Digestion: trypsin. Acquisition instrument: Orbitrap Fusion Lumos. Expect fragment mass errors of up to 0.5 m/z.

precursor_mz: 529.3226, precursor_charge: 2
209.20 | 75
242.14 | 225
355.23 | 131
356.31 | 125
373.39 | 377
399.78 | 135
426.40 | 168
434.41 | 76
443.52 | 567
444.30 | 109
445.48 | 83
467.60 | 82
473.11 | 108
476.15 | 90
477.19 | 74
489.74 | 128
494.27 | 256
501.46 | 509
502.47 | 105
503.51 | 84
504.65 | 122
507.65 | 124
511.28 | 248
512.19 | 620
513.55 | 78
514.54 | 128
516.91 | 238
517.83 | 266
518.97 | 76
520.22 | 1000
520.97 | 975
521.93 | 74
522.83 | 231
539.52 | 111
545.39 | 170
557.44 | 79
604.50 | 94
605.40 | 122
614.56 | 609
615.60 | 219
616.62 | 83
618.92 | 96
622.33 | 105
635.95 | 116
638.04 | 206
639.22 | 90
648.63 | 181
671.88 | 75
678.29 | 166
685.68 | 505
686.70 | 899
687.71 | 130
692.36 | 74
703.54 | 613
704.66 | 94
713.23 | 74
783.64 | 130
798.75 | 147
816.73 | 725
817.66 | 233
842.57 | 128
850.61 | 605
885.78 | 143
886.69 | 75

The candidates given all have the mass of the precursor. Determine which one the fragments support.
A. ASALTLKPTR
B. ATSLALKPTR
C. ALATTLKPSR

ATSLALKPTR (B).

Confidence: 99%
Assigned peaks:
373.39	y3 or b4
426.40	b5-H2O
434.41	y8-H2O(2+)
443.52	y8(2+)
501.46	y4
502.47	y4 13C
520.22	precursor-H2O(2+)
539.52	b6-H2O
557.44	b6
614.56	y5
615.60	y5 13C
685.68	y6
798.75	y7
885.78	y8
886.69	y8 13C